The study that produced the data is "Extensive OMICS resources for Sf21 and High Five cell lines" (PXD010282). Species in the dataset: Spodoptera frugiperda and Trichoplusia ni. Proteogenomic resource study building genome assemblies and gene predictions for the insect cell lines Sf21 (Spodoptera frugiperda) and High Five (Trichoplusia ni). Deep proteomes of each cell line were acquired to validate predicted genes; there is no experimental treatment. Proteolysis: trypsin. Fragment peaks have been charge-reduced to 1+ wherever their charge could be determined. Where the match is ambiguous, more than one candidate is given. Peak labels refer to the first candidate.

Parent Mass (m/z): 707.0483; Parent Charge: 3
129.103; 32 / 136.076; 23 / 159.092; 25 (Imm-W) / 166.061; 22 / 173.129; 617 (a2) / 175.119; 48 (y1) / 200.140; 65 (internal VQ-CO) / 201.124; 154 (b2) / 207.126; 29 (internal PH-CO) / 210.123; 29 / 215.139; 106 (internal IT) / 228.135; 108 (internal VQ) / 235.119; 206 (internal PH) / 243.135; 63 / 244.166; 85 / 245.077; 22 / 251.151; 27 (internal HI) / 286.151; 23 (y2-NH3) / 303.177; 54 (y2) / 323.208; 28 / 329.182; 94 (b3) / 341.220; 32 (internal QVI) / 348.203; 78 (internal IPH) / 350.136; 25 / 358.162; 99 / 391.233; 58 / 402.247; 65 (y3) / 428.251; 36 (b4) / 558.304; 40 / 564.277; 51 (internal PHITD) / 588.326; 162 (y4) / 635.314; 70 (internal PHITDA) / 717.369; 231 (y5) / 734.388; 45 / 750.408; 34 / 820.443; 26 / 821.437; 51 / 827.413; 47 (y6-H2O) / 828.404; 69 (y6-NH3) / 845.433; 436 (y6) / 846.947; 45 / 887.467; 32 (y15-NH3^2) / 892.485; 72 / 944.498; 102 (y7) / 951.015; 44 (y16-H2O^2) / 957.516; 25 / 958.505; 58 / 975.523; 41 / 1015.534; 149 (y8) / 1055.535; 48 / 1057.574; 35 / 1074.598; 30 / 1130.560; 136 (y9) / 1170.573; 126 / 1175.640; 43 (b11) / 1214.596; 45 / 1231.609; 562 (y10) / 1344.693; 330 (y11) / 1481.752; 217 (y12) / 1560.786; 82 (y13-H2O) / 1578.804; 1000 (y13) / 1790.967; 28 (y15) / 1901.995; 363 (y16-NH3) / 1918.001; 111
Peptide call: TVQVIPHITDAVQEWVQR
Conf.: 99%
PTMs: none
Molecular formula: C95H151N27O28
Monoisotopic mass: 2118.1222 Da
Precursor error: +0.4 ppm
Explained intensity: 82%
Protein: CTP synthase (LOC113507725, A0A7E5X1B5)
Organism: Trichoplusia ni
Precursor neutral mass: 2118.123 Da
Order not shown by the fragments: T1-V2